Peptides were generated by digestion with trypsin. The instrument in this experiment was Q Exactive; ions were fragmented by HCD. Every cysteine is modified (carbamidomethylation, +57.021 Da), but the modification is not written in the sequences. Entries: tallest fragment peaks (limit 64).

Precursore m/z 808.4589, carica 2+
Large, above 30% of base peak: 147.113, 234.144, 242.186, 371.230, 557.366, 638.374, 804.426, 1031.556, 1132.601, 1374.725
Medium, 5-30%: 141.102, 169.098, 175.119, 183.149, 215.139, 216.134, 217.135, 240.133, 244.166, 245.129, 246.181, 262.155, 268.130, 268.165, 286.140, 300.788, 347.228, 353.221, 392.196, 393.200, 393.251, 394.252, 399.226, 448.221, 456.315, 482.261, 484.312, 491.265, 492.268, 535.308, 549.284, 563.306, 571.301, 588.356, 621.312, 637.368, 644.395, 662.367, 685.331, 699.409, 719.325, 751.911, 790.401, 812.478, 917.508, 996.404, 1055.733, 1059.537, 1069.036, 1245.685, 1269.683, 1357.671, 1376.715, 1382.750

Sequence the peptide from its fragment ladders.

The precursor at m/z 808.4589 with charge 2+ has a neutral mass of 1614.903 Da.

y ladder (C-terminus first), start = water + proton (19.018):
y1 147.113: +128.095 = K
y2 234.144: +87.031 = S
y3 347.228: +113.084 = L/I
y5 557.366: +210.138 = tentatively L/I + P, order unknown
y6 644.395: +87.029 = S
y7 804.426: +160.031 = C(+57.02)
y8 917.508: +113.082 = L/I
y9 1031.556: +114.048 = N
y10 1132.601: +101.045 = T
y11 1245.685: +113.084 = L/I
y12 1374.725: +129.040 = E
Step from the final y ion to the whole peptide (MH+): 241.19 = tentatively K + L/I, order unknown

b series, N-terminal residue first, counted from a proton (1.007):
b2 242.186: +241.179 = tentatively K + L/I, order unknown
b3 371.230: +129.044 = E
b4 484.312: +113.082 = L/I
b6 699.409: +215.097 = tentatively N + T, or Q + S, order unknown
b7 812.478: +113.069 = L/I
b9 1059.537: +247.059 = tentatively C(+57.02) + S, order unknown
b11 1269.683: +210.146 = tentatively L/I + P, order unknown
b12 1382.750: +113.067 = L/I
Last b -> MH+ - H2O (whole peptide): 215.15 = residues left unassigned

These steps get as far as <241.179>ELTNLCS<210.146>LSK, leaving the gaps open. I and L are not distinguished.

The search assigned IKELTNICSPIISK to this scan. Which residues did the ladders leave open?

- IK: calculated 241.179, observed 241.179
- PI: calculated 210.137, observed 210.146
Peptide mass: 1614.901 Da (calculated).

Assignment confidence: high
Annotated peaks: y1+ at 147.113; LT internal at 215.139; y2-H2O+ at 216.134; y2+ at 234.144; b2+ at 242.186; y3+ at 347.228; b3-H2O+ at 353.221; b3+ at 371.230; a4+ at 456.315; b4+ at 484.312; y5+ at 557.366; y6+ at 644.395; b6+ at 699.409; y13++ at 751.911; y7+ at 804.426; b7+ at 812.478; y8+ at 917.508; y9+ at 1031.556; b9+ at 1059.537; y10+ at 1132.601; y11+ at 1245.685; b11+ at 1269.683; y12+ at 1374.725; b12+ at 1382.750